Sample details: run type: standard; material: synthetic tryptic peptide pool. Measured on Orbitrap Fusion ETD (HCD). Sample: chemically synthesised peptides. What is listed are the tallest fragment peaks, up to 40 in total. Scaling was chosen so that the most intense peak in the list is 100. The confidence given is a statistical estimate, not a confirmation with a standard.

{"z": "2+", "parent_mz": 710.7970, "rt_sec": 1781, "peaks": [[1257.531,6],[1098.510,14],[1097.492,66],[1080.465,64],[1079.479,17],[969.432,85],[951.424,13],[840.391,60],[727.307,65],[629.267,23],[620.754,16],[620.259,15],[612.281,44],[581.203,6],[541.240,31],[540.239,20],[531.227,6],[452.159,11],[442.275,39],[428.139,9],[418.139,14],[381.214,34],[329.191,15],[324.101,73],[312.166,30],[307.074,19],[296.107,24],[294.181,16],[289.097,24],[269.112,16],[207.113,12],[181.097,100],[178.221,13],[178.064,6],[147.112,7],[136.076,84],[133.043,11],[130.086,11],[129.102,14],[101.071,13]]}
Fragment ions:
| m/z | ion |
|---|---|
| 147.11 | y1 +K |
| 294.18 | y2 +F |
| 381.21 | y3 +S |
| 541.24 | y4 +C(+57.02) |
| 612.28 | y5 +A |
| 727.31 | y6 +D |
| 840.39 | y7 +L |
| 969.43 | y8 +E |
| 1097.49 | y9 +Q |
| 1257.53 | y10 +C(+57.02) |
| 629.27 | y10++ |
| 324.10 | b2 +YC(+57.02) |
| 452.16 | b3 +Q |
| 581.20 | b4 +E |
| 129.10 | y1-H2O |
| 130.09 | y1-NH3 |
| 951.42 | y8-H2O |
| 1079.48 | y9-H2O |
| 1080.47 | y9-NH3 |
| 540.24 | y9-H2O++ |
| 620.26 | y10-H2O++ |
| 620.75 | y10-NH3++ |
| 296.11 | a2 |
| 289.10 | internal C(+57.02)Q |
| 418.14 | internal C(+57.02)QE |
| 531.23 | internal C(+57.02)QEL |
| 101.07 | Q immonium |
| 133.04 | C(cam) immonium |
| 136.08 | Y immonium |
| 1098.51 | y9 M+1 |
Best candidate: YC(+57.02)QELDAC(+57.02)SFK
Confidence: near certain, 99%
Modified residues: carbamidomethylation on C2 and carbamidomethylation on C8 | Error: -0.3 ppm | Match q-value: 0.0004 | Precursor neutral mass: 1419.579 Da | Stretches of unproven order: none